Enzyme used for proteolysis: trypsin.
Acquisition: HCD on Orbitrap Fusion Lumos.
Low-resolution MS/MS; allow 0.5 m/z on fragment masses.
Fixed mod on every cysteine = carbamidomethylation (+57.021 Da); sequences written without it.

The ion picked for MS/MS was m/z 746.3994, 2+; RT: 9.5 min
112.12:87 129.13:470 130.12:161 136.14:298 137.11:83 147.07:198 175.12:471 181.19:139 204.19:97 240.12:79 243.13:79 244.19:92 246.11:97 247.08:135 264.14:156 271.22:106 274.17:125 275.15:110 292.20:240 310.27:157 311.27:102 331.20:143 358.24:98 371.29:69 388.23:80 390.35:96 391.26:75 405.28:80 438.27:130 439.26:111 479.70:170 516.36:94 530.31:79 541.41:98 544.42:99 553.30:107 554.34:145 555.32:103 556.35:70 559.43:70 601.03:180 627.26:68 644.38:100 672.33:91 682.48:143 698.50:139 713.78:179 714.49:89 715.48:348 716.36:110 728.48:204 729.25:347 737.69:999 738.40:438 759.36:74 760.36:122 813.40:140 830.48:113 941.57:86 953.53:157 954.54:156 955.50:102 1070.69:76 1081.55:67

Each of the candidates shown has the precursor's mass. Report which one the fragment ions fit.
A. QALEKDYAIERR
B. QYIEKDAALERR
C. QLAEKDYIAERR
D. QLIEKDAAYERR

B, QYIEKDAALERR. Counting the matched b and y ions gives 5 for A, 13 for B, 5 for C and 4 for D.

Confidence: secure, 99%
Identified fragments: 136.14 -> imm. Y | 175.12 -> y1 | 264.14 -> a2 | 274.17 -> b2-18 | 292.20 -> b2 | 331.20 -> y2 | 358.24 -> y6^2 | 388.23 -> b3-17 | 405.28 -> b3 | 516.36 -> b4-18 | 544.42 -> y9^2 | 601.03 -> y10^2 | 627.26 -> y5-17 | 644.38 -> y5 or b5-18 | 682.48 -> y11^2 | 698.50 -> y6-17 | 715.48 -> y6 | 716.36 -> y6+i | 737.69 -> precursor-18^2 | 759.36 -> b6-18 | 760.36 -> b6-17 | 813.40 -> y7-17 | 830.48 -> y7 | 941.57 -> y8-17 | 1070.69 -> y9-17